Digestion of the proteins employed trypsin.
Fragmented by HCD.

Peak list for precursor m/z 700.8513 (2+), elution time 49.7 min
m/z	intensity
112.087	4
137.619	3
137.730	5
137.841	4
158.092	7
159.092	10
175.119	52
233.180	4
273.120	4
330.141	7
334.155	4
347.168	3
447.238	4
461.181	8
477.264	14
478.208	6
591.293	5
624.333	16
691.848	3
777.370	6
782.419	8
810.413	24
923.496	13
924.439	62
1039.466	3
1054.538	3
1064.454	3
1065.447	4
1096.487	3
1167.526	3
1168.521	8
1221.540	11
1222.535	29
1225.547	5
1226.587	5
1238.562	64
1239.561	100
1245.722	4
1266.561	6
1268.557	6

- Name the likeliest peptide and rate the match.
  [+304.2071]-GDFWLMGDR [0.99]

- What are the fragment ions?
  175.12 is y1, 347.17 is y3, 478.21 is y4, 591.29 is y5, 777.37 is y6, 924.44 is y7, 1039.47 is y8, 477.26 is b2, 624.33 is b3, 810.41 is b4, 923.50 is b5, 1054.54 is b6, 1226.59 is b8, 158.09 is y1-NH3, 273.12 is y2-NH3, 330.14 is y3-NH3, 461.18 is y4-NH3, 782.42 is a4, 691.85 is precursor-H2O^2+, 334.16 is internal FW, 447.24 is internal FWL, 112.09 is imm. R-NH3, 159.09 is imm. W

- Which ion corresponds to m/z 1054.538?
  Peak m/z 1054.538 -> b6: the first 6 residues (GDFWLM), charge 1+.

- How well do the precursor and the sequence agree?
  Using the theoretical m/z of 700.8512, one obtains an error of +0.1 ppm.

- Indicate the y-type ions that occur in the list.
  y1, y3, y4, y5, y6, y7 and y8.